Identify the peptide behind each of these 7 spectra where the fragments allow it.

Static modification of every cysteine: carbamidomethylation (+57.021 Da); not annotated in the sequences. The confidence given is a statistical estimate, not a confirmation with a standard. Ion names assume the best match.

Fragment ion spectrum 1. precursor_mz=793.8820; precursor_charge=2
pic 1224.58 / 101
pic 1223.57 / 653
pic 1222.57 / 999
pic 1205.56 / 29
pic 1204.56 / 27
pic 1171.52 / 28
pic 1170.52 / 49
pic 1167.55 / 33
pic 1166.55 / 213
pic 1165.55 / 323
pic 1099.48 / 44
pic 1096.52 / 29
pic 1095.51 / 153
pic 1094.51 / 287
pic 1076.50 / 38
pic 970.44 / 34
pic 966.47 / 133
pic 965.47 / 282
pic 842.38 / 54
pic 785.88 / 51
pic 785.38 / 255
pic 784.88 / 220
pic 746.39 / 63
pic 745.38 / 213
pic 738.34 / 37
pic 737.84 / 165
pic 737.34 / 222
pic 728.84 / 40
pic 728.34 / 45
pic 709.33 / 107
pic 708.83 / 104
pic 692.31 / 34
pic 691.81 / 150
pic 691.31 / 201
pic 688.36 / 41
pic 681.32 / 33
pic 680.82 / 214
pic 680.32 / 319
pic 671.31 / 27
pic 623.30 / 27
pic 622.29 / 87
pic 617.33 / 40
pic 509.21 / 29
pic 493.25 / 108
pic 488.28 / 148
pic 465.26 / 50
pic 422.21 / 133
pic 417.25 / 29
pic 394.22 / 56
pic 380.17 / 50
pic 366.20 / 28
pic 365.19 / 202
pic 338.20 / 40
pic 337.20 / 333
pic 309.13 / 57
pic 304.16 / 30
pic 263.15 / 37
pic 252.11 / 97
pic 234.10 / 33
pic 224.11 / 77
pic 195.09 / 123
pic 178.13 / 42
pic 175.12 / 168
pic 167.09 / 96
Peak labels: none
Leading candidate: unknown
Observed mass: 1585.749 Da

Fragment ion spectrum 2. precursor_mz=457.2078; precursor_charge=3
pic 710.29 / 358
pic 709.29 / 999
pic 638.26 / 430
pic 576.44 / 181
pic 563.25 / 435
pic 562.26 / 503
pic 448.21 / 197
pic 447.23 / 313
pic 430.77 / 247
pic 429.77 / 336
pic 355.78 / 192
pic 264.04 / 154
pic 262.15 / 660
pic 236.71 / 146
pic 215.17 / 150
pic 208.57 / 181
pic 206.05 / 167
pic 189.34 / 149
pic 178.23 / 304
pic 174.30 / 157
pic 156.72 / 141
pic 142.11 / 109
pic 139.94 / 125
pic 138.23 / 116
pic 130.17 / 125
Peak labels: 262.15 is y2, 189.34 is y3++, 562.26 is y5, 208.57 is b3++, 130.17 is y1-NH3, 355.78 is b6-H3PO4++
Leading candidate: REEIS(+79.97)INAN(+0.98)N(+0.98)K
Confidence: moderate, 80%
Competing matches: REEIS(+79.97)IN(+0.98)ANN(+0.98)K (very low, 15%)
Positional isomers that this scan does not fully resolve.
Observed mass: 1368.602 Da

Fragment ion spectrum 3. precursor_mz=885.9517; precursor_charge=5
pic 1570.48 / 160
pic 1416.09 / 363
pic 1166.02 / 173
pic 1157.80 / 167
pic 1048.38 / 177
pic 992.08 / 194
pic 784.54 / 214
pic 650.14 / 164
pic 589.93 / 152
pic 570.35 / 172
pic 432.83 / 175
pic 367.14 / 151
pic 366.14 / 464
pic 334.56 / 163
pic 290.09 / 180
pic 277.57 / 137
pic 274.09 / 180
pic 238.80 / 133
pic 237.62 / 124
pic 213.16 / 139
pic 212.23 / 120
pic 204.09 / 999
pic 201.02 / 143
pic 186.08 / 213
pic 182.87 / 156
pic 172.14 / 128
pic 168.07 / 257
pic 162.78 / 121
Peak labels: none
Leading candidate: unidentified
Observed mass: 4424.722 Da

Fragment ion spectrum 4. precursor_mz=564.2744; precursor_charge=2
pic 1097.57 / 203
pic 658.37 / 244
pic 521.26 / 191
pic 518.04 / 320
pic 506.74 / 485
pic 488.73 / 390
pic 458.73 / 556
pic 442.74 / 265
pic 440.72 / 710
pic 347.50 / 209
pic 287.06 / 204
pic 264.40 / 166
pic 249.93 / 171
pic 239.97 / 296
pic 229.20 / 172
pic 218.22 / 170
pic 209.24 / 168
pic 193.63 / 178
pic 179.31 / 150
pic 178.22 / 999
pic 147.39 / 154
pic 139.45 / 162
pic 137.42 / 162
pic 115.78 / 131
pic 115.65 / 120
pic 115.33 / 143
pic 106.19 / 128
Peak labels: 147.39 is y1, 347.50 is y3, 506.74 is y8++, 229.20 is b2, 521.26 is b4-NH3
Leading candidate: N(+0.98)IQT(+79.97)NKVTK selected as M+1
Confidence: very low, 25%
Competing matches: N(+0.98)IQ(+0.98)TNKVT(+79.97)K (very low, 25%); N(+0.98)IQT(+79.97)N(+0.98)KVTK (very low, 20%); N(+0.98)IQ(+0.98)T(+79.97)NKVTK (very low, 15%)
Observed mass: 1126.534 Da (M+1 peak)

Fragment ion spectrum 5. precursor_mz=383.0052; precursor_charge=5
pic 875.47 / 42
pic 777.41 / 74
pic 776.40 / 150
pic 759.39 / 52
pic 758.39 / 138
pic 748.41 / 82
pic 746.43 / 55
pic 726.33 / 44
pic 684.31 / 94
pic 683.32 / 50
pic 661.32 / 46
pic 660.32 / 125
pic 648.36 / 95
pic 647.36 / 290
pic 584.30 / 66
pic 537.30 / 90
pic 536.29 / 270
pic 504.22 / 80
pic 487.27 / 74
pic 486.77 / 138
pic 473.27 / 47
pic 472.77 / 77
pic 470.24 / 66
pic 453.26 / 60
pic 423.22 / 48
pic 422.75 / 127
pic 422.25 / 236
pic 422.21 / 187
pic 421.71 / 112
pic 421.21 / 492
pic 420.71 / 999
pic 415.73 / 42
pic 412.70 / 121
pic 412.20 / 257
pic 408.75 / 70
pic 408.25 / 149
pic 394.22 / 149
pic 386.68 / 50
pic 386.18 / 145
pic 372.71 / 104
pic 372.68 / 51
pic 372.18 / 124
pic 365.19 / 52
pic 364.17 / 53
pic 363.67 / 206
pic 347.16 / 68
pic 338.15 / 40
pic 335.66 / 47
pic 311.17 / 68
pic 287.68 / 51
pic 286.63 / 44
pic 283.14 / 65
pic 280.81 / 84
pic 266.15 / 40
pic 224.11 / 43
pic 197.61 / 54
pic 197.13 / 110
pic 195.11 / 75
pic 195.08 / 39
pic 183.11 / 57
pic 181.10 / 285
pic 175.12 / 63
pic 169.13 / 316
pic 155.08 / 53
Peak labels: none
Leading candidate: unknown
Observed mass: 1909.990 Da

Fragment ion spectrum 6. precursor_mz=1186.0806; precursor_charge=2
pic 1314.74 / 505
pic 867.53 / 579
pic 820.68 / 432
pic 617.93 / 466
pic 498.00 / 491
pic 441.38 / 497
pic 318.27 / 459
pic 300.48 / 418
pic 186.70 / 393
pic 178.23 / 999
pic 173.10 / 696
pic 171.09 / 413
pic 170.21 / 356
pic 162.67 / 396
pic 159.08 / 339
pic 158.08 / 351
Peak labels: none
Leading candidate: unknown
Observed mass: 2370.147 Da

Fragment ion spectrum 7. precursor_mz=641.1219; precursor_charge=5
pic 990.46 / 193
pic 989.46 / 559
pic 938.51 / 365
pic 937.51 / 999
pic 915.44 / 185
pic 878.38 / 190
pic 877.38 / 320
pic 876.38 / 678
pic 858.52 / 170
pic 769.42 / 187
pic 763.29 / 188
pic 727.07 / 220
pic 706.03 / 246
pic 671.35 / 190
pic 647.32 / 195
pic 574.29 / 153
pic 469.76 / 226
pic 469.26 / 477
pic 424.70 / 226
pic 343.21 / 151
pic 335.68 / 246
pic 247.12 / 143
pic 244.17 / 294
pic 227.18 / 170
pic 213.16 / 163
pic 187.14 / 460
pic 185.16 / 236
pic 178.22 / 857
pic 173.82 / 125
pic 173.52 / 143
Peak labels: none
Leading candidate: no confident match
Observed mass: 3200.573 Da

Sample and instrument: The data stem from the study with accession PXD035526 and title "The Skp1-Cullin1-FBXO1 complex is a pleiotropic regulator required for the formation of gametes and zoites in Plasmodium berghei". The sample analysed here came from Plasmodium berghei anka. Formaldehyde-fixed parasites lysed in RIPA, anti-HA magnetic bead immunoprecipitation, on-bead urea reduction/alkylation and trypsin digestion, C18 desalting; nanoLC-ESI-MS/MS DDA on Q Exactive Plus or Orbitrap Fusion Lumos, 90 min C18 gradient. Fragment m/z values are accurate only to about 0.5.